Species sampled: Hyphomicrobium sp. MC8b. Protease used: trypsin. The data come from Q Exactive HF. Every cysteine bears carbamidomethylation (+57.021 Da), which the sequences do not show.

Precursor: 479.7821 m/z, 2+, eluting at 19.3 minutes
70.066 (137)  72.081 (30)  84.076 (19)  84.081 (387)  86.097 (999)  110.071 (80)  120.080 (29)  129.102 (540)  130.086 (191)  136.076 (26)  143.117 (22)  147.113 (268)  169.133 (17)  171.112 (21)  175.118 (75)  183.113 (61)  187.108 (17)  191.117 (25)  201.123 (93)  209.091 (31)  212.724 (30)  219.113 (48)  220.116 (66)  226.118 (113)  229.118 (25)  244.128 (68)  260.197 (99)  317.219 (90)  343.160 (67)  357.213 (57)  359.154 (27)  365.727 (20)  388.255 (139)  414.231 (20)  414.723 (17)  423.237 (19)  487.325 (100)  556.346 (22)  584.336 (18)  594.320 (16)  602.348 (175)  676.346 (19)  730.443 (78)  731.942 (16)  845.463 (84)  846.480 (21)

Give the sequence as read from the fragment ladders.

For the precursor at m/z 479.7821 in charge state 2+, the neutral mass is 957.550 Da.

y fragments, read from the C-terminus, starting with one water and one proton (19.018):
y1 147.113: +128.095 = K
y2 260.197: +113.084 = L/I
y3 317.219: +57.022 = G
y4 388.255: +71.036 = A
y5 487.325: +99.070 = V
y6 602.348: +115.023 = D
y7 730.443: +128.095 = K
y8 845.463: +115.020 = D
From the final y ion to the whole peptide (MH+): 113.09 = L/I

b ions: N-terminus first, starting mass one proton (1.007):
b2 229.118: +228.111 = a gap, perhaps D + L/I, or E + V, or M + P
b3 357.213: +128.095 = K

The matched peptide reads IDKDVAGLK and has a calculated mass of 957.549 Da. These steps cannot tell L from I.

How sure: secure
Peak annotations: 147.113 [y1 +K] | 260.197 [y2 +L] | 317.219 [y3 +G] | 388.255 [y4 +A] | 487.325 [y5 +V] | 602.348 [y6 +D] | 730.443 [y7 +K] | 365.727 [y7++] | 845.463 [y8 +D] | 423.237 [y8++] | 229.118 [b2 +ID] | 357.213 [b3 +K] | 129.102 [y1-H2O] | 130.086 [y1-NH3] | 584.336 [y6-H2O] | 414.231 [y8-H2O++] | 414.723 [y8-NH3++] | 201.123 [a2] | 143.117 [int. VA-CO] | 171.112 [int. VA] | 244.128 [int. DK] | 343.160 [int. DVAG] | 359.154 [int. DKD] | 72.081 [imm(V)] | 84.081 [imm(K-NH3)] | 86.097 [imm(L/I)]